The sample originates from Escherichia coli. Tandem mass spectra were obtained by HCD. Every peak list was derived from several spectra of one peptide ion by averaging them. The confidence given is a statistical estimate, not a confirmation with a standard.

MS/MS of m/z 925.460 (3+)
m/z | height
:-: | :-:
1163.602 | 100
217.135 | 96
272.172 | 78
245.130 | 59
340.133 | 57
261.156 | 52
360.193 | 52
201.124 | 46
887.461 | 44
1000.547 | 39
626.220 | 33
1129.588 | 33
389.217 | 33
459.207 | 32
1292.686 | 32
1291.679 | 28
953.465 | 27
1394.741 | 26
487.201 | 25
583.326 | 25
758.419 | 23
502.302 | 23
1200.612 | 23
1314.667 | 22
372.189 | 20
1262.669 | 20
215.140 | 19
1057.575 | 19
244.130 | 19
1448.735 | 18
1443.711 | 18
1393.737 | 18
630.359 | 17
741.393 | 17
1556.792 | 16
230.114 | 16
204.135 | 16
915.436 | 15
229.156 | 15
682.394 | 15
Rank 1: TVAEMAQTTWVIENAELEQQIQGGK
Conf.: 0.99
Elemental formula: C119H192N32O42S | Monoisotopic mass: 2773.3593 Da | Bonds covered: 13 of 24 | Order taken from the database: T1-V2, A3-V11, N14-A15, G24-K25
Fragment ions: 201.12 is b2+ | 204.14 is y2+ | 244.13 is y3-NH3+ | 261.16 is y3+ | 372.19 is y4-NH3+ | 389.22 is y4+ | 502.30 is y5+ | 630.36 is y6+ | 741.39 is y7-NH3+ | 758.42 is y7+ | 887.46 is y8+ | 1000.55 is y9+ | 1129.59 is y10+ | 1314.67 is y12+ | 1443.71 is y13+ | 1556.79 is y14+